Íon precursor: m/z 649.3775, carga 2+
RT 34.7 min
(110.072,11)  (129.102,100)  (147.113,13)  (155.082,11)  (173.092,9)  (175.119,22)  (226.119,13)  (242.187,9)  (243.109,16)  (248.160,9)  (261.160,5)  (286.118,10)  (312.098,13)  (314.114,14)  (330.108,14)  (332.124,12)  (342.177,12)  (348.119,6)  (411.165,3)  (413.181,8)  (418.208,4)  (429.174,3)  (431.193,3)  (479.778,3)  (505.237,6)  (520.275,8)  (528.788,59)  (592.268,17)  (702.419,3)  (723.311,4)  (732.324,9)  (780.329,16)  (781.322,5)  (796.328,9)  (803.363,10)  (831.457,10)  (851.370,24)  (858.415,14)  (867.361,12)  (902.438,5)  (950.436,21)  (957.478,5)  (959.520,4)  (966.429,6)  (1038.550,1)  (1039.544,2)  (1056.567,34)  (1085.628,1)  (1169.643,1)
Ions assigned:
  147.113 y1
  248.160 y2
  702.419 y6
  831.457 y7
  959.520 y8
  1056.567 y9
  528.788 y9++
  1169.643 y10
  242.187 b2
  129.102 y1-H2O
  1038.550 y9-H2O
  1039.544 y9-NH3
  520.275 y9-NH3++
  342.177 internal LNN
Best candidate: KIPQELNNITK
Estimated probability: 99%
Formula: C57H100N16O18
Explained intensity: 44%
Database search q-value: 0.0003
Organism: Mus musculus
Neutral mass: 1296.740 Da
Order taken from the database: L6-I9

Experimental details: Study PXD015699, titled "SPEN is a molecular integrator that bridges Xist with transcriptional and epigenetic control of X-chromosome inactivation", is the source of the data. The biological source of the sample is Mus musculus. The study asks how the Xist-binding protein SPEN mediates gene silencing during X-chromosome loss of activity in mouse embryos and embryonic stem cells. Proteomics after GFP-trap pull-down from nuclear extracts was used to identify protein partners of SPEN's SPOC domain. Experimental condition: material: nuclear extract; extract: GFP-trap immunoprecipitate. The sample was digested using trypsin. MS/MS on Q Exactive HF-X, fragmentation by HCD.